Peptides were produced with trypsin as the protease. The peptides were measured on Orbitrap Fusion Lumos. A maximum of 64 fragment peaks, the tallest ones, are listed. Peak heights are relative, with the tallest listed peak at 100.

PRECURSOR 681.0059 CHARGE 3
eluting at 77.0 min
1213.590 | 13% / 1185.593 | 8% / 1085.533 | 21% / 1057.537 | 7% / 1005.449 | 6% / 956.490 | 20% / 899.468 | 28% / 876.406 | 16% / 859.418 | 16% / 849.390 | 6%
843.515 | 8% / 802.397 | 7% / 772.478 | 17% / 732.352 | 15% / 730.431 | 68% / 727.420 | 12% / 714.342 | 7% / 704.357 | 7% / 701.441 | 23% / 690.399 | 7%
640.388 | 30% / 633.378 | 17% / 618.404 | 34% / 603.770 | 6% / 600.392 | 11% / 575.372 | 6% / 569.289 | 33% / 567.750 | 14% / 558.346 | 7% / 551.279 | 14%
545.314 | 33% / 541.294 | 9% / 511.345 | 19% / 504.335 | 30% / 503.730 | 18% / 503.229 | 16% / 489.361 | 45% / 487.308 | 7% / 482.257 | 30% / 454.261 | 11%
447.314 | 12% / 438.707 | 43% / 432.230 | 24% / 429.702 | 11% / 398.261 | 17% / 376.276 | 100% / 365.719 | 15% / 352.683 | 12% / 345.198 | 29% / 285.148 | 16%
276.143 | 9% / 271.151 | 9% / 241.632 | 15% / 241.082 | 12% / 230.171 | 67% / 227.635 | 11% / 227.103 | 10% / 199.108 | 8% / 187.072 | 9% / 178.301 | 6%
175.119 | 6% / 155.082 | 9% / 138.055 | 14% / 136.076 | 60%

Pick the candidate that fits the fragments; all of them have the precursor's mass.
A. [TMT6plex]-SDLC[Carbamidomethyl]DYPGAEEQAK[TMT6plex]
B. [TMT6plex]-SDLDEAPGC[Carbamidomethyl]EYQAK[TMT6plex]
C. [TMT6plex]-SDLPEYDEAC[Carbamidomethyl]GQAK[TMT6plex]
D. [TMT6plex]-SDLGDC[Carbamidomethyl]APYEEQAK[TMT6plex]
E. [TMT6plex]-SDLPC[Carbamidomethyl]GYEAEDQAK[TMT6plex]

Result: E, [TMT6plex]-SDLPC[Carbamidomethyl]GYEAEDQAK[TMT6plex].

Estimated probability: 98%
Peaks accounted for:
- 136.076: immonium Y
- 230.171: intact tag
- 376.276: y1
- 432.230: b2
- 447.314: y2
- 545.314: b3
- 558.346: y3-NH3
- 575.372: y3
- 690.399: y4
- 802.397: b5
- 859.418: b6